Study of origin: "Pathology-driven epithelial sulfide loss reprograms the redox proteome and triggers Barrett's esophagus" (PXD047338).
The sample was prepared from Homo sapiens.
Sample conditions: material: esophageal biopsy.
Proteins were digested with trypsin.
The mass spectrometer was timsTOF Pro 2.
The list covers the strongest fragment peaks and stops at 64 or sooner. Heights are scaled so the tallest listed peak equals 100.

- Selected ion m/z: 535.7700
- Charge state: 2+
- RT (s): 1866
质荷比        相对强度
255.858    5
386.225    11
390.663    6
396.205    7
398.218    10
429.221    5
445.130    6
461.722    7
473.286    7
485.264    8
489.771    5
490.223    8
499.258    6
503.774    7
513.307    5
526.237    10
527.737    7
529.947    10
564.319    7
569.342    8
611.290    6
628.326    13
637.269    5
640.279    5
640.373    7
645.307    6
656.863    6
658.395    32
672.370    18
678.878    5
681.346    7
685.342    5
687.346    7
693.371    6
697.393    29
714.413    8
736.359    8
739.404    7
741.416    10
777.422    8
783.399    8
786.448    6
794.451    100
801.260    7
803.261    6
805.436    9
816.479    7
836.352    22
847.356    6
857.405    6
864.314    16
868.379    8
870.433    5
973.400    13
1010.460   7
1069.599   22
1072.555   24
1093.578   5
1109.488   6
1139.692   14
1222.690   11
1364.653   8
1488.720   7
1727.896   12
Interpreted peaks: 569.342 [y5]; 640.373 [y6]; 697.393 [y7]; 794.451 [y8]; 777.422 [y8-NH3]
Matches:
- EM[+15.9949]PGAPSPLR | 0.90
PTMs: oxidation on M2
Chemical formula: C45H75N13O15S
Calculated monoisotopic mass: 1069.5226 Da
Error: +2.6 ppm
Bonds covered: 4 of 9
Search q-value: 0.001
Protein match: RasGAP-activating-like protein 1 (RASAL1, O95294)
Residues: 188-197
Protein's organism: Homo sapiens
Residues whose order the peaks leave open: E1-M2, P6-R10